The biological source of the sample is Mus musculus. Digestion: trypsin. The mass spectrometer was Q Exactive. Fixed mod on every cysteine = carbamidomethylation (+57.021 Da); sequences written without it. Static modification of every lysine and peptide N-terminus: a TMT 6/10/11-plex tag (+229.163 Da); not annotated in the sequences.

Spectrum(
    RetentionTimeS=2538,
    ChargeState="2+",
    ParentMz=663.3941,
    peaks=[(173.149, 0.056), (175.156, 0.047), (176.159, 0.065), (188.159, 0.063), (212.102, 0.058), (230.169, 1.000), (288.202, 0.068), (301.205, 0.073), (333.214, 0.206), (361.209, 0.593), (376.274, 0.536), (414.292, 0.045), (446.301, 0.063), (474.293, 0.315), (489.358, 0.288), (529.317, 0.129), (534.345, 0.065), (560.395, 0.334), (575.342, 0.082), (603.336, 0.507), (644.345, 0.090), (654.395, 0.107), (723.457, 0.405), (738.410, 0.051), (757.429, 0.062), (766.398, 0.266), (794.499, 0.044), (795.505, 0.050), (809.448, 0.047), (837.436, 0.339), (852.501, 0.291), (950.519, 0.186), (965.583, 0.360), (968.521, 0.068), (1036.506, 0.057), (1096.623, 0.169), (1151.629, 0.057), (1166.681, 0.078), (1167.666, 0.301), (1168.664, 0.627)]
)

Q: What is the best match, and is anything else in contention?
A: MLEYALK
How sure: 99%

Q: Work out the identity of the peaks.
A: intact tag = 230.169 | a1 = 333.214 | b1 = 361.209 | y1 = 376.274 | a2 = 446.301 | b2 = 474.293 | y2 = 489.358 | y3 = 560.395 | a3 = 575.342 | b3 = 603.336 | precursor-H2O²⁺ = 654.395 | y4 = 723.457 | b4 = 766.398 | b5 = 837.436 | y5 = 852.501 | b6 = 950.519 | y6 = 965.583

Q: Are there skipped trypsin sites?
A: None present.

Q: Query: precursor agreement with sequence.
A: Calculated m/z: 663.3988; error: -7.1 ppm.

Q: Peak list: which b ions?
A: b1, b2, b3, b4, b5 and b6.

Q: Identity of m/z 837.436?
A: The peak at m/z 837.436 comes from b5, that is, the first 5 residues (MLEYA), charge 1+.